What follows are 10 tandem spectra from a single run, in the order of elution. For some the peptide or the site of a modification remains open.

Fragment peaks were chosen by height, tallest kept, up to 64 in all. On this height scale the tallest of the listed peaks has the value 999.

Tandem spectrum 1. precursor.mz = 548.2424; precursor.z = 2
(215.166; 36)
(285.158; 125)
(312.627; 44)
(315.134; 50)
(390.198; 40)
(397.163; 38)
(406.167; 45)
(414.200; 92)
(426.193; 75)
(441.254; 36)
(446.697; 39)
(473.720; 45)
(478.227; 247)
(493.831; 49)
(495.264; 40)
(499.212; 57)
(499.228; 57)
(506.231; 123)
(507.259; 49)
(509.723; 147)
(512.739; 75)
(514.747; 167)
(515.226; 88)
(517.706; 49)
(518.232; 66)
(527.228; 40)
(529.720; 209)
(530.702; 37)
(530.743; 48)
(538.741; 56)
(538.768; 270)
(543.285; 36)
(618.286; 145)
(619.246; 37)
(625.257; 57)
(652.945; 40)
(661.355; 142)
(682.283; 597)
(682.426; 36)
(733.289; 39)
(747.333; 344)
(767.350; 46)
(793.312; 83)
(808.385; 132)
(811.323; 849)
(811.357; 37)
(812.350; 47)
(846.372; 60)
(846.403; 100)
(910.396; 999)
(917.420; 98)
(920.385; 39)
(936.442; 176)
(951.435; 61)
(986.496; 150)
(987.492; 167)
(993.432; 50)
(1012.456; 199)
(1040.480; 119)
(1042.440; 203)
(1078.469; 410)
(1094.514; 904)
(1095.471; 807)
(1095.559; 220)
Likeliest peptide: GQVEGM[Oxidation]ESSR [0.99]
Precursor mass error: +3.7 ppm
Explained intensity: 46%
Measured neutral mass: 1094.470 Da
Order taken from the database: G1-Q2, E7-R10
Fragment assignments:
285.16: b3
397.16: y7-H2O^2
406.17: y7^2
414.20: b4
446.70: y8-H2O^2
478.23: y4
618.29: y6-CH4SO
625.26: y5
682.28: y6
747.33: y7-CH4SO
793.31: y7-H2O
811.32: y7
846.40: y8-CH4SO
910.40: y8
1095.47: prec

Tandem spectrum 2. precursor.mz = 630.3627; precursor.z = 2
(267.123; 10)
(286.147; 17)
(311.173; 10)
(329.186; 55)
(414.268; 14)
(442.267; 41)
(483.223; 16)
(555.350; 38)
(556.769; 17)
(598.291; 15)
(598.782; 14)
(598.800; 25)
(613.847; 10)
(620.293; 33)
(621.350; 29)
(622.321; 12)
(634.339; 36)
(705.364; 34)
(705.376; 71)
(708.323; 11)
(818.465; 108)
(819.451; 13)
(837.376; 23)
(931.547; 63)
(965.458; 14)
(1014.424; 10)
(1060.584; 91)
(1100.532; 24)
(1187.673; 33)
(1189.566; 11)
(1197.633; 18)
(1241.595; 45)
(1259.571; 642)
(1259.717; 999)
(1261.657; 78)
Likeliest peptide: AKEIIATVSAEK [0.90]
Precursor mass error: -1.9 ppm
Explained intensity: 57%
Measured neutral mass: 1258.711 Da
Order taken from the database: A1-K2, T7-K12
Fragment assignments:
311.17: b3-H2O
329.19: b3
442.27: b4
555.35: b5
621.35: prec-H2O^2
634.34: y6
705.38: y7
818.47: y8
931.55: y9
1060.58: y10
1259.72: prec

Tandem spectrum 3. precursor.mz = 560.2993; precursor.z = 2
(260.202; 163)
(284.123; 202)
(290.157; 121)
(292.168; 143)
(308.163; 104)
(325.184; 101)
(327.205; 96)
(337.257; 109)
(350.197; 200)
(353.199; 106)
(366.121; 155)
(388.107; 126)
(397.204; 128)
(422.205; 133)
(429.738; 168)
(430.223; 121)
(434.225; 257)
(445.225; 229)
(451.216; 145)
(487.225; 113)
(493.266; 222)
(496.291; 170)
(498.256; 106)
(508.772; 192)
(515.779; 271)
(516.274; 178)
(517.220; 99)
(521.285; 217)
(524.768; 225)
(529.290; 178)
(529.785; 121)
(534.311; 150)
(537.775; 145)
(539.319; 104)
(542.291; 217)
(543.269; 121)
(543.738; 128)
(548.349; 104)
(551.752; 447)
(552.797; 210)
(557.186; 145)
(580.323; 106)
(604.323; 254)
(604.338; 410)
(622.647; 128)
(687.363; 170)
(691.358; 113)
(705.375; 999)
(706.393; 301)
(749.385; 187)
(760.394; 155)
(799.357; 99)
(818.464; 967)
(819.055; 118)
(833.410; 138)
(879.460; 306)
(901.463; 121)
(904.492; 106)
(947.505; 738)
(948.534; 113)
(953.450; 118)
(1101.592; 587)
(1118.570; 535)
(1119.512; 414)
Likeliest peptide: TEAITLEQSK [0.25]; another sequence or form [0.75]
Measured neutral mass: 1118.584 Da
Fragment assignments:
284.12: b3-H2O
353.20: y6^2
397.20: b4-H2O
498.26: b5-H2O
516.27: b5
604.32: y5
687.36: y6-H2O
705.38: y6
818.46: y7

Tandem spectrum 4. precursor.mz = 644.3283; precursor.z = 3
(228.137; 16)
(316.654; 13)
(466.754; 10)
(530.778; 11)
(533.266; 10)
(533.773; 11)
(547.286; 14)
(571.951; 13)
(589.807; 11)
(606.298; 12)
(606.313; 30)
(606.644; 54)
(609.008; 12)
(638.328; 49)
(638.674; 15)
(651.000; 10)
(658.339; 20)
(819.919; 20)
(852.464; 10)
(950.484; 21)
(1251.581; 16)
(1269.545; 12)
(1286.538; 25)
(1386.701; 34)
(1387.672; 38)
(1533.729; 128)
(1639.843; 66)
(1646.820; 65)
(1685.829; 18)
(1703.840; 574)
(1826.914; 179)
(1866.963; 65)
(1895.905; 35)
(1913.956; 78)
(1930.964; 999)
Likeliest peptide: NIGIM[Oxidation]AHIDAGKTTTSER [0.90]
Precursor mass error: +2.7 ppm
Explained intensity: 78%
Measured neutral mass: 1929.963 Da
Order taken from the database: A10-R18
Fragment assignments:
228.14: b2
533.27: y10^2
589.81: y11^2
606.31: y17^3
606.64: y17^3 isotope
638.33: prec-H2O^3
658.34: y12^2
950.48: y9
1386.70: y13
1533.73: y14
1639.84: y16-CH4SO
1646.82: y15
1685.83: y16-H2O
1703.84: y16
1930.96: prec

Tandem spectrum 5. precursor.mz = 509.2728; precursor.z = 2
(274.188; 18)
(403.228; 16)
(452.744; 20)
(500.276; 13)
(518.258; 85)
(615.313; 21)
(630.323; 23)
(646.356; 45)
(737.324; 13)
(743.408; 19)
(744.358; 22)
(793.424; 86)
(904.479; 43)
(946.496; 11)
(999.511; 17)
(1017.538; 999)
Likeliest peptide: [Gln->pyro-Glu]-QLFKDEVR [0.99]
Precursor mass error: +1.9 ppm
Explained intensity: 89%
Measured neutral mass: 1016.531 Da
Order taken from the database: Q1-L2, V7-R8
Fragment assignments:
274.19: y2
403.23: y3
518.26: y4
615.31: b5
646.36: y5
744.36: b6
793.42: y6
1017.54: prec

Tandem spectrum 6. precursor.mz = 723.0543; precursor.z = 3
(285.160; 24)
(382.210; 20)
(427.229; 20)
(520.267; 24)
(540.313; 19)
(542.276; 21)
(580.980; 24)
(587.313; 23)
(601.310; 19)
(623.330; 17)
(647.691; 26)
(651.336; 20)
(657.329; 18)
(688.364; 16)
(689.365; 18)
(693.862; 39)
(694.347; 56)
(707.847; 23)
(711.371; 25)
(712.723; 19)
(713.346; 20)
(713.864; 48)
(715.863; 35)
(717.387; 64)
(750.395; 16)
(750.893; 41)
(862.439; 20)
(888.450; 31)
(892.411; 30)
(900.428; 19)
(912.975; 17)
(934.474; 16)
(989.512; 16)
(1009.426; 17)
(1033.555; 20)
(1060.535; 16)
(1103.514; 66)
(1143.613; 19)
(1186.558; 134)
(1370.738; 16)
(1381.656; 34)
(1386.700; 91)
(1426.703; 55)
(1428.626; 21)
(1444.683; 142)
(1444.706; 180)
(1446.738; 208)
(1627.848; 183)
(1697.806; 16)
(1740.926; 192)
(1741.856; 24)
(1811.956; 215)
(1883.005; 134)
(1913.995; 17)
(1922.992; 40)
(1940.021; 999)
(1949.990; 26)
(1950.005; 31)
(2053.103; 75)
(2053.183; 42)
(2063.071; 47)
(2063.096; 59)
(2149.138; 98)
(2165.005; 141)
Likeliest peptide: NIGAALQIDQANADKNIAQAK [0.99]
Precursor mass error: +0.8 ppm
Explained intensity: 51%
Measured neutral mass: 2166.141 Da
Order taken from the database: D9-Q10, A11-Q19, A20-K21
Fragment assignments:
285.16: b3
427.23: b5
540.31: b6
717.39: prec-NH3^3
750.40: y14^2
1143.61: y11
1386.70: y13
1627.85: y15
1740.93: y16
1811.96: y17
1883.01: y18
1922.99: y19-NH3
1940.02: y19
1950.01: b19
2053.10: y20

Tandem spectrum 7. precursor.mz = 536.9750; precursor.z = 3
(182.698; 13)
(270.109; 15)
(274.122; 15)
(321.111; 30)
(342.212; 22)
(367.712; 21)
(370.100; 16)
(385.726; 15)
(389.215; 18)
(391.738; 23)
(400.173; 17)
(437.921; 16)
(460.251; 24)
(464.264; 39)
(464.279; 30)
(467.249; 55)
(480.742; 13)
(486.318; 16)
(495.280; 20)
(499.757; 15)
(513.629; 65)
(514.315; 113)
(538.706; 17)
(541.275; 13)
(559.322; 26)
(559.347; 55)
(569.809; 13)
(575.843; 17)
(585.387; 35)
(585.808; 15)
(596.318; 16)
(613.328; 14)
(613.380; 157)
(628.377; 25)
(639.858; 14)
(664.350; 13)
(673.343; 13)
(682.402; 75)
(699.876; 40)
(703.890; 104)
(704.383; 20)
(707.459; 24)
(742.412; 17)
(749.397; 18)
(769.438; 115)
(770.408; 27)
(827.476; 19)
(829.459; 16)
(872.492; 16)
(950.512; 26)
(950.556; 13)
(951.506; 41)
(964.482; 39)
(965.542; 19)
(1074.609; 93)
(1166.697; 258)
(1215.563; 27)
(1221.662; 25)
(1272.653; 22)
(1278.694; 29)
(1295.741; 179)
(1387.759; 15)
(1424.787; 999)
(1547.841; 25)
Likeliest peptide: AIEEPLRQIVANAGK [0.98]
Precursor mass error: +2.3 ppm
Explained intensity: 53%
Measured neutral mass: 1607.903 Da
Order taken from the database: P5-I9, N12-K15
Fragment assignments:
389.22: y4
460.25: y5
559.32: y6
639.86: y12-NH3^2
703.89: y13-H2O^2
704.38: y13-NH3^2
707.46: internal PLRQIV
769.44: y14^2
1166.70: y11
1295.74: y12
1387.76: b13-H2O
1424.79: y13

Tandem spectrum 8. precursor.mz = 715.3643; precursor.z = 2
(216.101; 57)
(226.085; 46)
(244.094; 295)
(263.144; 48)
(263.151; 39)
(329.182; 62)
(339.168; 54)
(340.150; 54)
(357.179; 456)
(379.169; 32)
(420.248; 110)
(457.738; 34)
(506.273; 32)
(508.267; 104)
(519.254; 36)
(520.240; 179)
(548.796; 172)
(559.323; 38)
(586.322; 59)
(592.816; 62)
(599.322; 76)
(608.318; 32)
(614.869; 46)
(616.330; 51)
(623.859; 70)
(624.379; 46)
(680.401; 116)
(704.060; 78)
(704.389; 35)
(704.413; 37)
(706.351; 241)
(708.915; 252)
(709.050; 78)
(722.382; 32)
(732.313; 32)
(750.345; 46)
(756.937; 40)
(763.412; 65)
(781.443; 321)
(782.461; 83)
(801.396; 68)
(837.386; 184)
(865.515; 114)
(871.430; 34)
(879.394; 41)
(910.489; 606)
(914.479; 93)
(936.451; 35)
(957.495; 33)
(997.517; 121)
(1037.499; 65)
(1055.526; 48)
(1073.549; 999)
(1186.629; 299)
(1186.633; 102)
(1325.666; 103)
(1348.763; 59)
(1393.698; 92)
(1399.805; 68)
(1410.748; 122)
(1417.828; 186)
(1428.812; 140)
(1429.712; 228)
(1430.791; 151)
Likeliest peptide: NELYETFITTAK [0.99]
Precursor mass error: +0.3 ppm
Explained intensity: 50%
Measured neutral mass: 1428.714 Da
Order taken from the database: N1-E2, F7-I8, T9-K12
Fragment assignments:
216.10: a2
226.09: b2-H2O
244.09: b2
329.18: a3
339.17: b3-H2O
340.15: b3-NH3
357.18: b3
420.25: y4
520.24: b4
680.40: y6
706.35: prec-H2O^2
732.31: b6-H2O
750.35: b6
781.44: y7
879.39: b7-H2O
910.49: y8
1055.53: y9-H2O
1073.55: y9
1186.63: y10

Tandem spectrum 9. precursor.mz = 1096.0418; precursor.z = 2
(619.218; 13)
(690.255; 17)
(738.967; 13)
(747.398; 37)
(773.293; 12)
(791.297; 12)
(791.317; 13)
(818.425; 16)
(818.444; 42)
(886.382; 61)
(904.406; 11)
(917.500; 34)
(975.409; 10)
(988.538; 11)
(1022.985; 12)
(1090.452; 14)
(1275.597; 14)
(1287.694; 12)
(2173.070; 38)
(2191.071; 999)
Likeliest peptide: SGETEDATIADIAVATNSGQIK [0.90]
Precursor mass error: +1.8 ppm
Explained intensity: 92%
Measured neutral mass: 2190.069 Da
Order taken from the database: S1-D6, T16-K22
Fragment assignments:
619.22: b6
690.26: b7
747.40: y7
773.29: b8-H2O
791.30: b8
818.44: y8
886.38: b9-H2O
917.50: y9
975.41: b10
988.54: y10
1090.45: b11
1287.69: y13
2191.07: prec

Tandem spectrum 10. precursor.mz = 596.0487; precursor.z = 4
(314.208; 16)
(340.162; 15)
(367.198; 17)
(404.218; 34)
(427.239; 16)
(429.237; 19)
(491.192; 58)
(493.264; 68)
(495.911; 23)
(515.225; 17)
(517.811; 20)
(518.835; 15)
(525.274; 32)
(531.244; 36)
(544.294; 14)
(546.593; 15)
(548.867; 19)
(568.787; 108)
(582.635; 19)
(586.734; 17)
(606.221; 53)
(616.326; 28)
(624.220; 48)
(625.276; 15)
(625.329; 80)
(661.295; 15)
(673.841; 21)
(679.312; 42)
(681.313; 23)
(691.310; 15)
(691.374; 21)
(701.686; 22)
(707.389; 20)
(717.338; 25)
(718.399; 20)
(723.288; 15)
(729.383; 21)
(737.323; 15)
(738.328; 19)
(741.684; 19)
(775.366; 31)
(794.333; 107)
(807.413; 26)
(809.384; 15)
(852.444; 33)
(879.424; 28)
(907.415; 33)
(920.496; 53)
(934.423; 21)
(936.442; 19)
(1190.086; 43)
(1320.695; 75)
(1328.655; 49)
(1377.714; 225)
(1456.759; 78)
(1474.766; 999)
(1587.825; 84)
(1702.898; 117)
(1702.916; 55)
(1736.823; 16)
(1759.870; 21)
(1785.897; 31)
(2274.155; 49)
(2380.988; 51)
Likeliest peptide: none found
Measured neutral mass: 2380.166 Da

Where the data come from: The proteins underwent trypsin digestion. Spectra from timsTOF Pro.